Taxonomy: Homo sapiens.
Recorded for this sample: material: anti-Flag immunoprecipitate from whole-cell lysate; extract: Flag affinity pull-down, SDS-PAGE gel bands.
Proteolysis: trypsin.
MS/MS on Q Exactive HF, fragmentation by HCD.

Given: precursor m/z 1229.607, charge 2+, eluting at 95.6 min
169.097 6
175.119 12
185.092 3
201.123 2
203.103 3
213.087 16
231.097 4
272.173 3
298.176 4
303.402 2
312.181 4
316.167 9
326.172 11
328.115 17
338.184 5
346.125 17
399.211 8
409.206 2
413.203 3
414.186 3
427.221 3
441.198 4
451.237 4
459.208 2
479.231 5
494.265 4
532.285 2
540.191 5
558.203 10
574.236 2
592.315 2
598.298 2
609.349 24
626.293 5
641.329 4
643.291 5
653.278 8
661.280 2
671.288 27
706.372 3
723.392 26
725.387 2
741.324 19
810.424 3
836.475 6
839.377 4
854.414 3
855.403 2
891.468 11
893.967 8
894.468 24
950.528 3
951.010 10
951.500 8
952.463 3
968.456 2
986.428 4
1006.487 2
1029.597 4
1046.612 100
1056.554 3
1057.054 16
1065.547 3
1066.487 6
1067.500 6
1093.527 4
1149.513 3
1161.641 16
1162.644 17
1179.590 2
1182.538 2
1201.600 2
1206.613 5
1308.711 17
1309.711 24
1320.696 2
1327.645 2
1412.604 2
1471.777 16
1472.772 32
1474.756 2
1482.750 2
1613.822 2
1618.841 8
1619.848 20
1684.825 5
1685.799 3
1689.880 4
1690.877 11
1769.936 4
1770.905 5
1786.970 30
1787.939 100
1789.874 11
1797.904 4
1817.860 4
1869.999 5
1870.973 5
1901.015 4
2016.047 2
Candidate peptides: not identified
Measured neutral mass: 2457.199 Da